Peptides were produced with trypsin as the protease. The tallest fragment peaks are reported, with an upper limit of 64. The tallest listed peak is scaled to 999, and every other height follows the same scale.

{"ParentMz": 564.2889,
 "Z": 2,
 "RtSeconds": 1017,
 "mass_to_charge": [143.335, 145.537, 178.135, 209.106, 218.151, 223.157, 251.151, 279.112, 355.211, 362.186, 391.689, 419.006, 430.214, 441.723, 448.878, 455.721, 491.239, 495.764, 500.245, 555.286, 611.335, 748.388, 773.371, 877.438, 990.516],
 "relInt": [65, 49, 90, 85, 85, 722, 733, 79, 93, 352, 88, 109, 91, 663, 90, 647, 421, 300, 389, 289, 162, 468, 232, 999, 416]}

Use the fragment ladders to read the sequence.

The 2+ precursor at m/z 564.2889 corresponds to a neutral mass of 1126.563 Da.

From the C-terminus, the y series, with water plus one proton (19.018) as its origin:
y2 218.151: +199.133 = a gap that could be A + K
y3 355.211: +137.060 = H
y5 611.335: +256.124 = a mass that would fit Q + Q
y6 748.388: +137.053 = H
y7 877.438: +129.050 = E
y8 990.516: +113.078 = L/I
Interval from the last y ion to the full peptide (MH+): 137.05 = H

The b-ion series, read from the N-terminus, with a start of 1.007 (one proton):
b2 251.151: +250.144 = a gap that could be H + L/I
b? 773.371: +522.220 = a gap that this step does not resolve
Spacing between the final b ion and MH+ minus water: 336.19 = a gap that this step does not resolve

Result: HLEH[256.124]H[199.133], incomplete where a mass is shown. Mass does not tell L from I, so L stands for either.

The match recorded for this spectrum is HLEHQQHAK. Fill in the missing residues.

QQ weighs 256.117, for the gap of 256.124.
AK weighs 199.132, for the gap of 199.133.
The whole peptide comes to 1126.563 Da, against 1126.563 measured.

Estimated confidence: confident
Labelled peaks:
- 218.151: y2
- 355.211: y3
- 611.335: y5
- 748.388: y6
- 877.438: y7
- 990.516: y8
- 495.764: y8++
- 251.151: b2
- 773.371: b6
- 455.721: b7++
- 491.239: b8++
- 430.214: y7-H2O++
- 362.186: b3-H2O
- 223.157: a2
- 555.286: parent-H2O++
- 209.106: internal HA